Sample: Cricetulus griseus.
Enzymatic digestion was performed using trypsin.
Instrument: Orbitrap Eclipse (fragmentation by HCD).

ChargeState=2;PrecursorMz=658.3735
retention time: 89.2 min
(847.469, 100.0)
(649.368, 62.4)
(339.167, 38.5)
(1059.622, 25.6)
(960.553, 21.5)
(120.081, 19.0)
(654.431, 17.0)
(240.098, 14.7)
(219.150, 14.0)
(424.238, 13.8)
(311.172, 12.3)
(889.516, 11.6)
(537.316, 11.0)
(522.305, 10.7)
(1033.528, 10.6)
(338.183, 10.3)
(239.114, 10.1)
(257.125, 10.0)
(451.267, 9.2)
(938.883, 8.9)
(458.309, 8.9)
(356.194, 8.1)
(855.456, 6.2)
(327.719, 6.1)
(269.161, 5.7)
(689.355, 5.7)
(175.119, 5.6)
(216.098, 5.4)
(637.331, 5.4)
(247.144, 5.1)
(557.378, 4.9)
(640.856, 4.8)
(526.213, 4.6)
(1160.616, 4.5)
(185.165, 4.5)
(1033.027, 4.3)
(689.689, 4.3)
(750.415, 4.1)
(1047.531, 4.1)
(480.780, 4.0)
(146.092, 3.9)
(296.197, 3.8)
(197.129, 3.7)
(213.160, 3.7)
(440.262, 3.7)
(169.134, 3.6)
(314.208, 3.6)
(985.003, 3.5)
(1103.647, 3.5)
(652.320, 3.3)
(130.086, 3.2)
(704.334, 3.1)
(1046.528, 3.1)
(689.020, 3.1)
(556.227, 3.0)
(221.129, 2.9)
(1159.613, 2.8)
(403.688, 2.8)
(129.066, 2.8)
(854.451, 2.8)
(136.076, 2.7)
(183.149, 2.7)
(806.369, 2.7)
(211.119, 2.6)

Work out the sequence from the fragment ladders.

Neutral mass 1314.732 Da (precursor m/z 658.3735, 2+).

Starting from water plus a proton (19.018), the y series reads from the C-terminus:
y1 175.119: +156.101 = R
y ion 522.305: +347.186 = a stretch that the mass alone does not identify
y ion 637.331: +115.026 = D
y ion 750.415: +113.084 = L/I
y ion 847.469: +97.054 = P
y ion 960.553: +113.084 = L/I
y ion 1059.622: +99.069 = V
Remaining mass between the last y ion and MH+: 256.12 = maybe Q + Q

From the N-terminus, the b series, with one proton (1.007) as its origin:
b2 257.125: +256.118 = maybe Q + Q
b3 356.194: +99.069 = V

What the steps support is <gap 256.118>VLPLD<gap 347.186>R; they leave the rest open. Mass does not tell L from I, so L stands for either.

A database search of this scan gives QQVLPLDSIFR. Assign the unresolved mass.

- QQ: calculated 256.117, observed 256.118
- SIF: calculated 347.185, observed 347.186
The peptide's calculated mass is 1314.730 Da.

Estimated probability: 99%
Fragment matches: 120.081 -> immonium F; 175.119 -> y_1; 185.165 -> int. VL-CO; 213.160 -> int. VL; 239.114 -> b_2-H2O; 240.098 -> b_2-NH3; 257.125 -> b_2; 338.183 -> b_3-H2O; 339.167 -> b_3-NH3; 356.194 -> b_3; 424.238 -> y_7++; 451.267 -> b_4-H2O; 480.780 -> y_8++; 522.305 -> y_4; 637.331 -> y_5; 649.368 -> p-H2O++; 750.415 -> y_6; 847.469 -> y_7; 960.553 -> y_8; 1059.622 -> y_9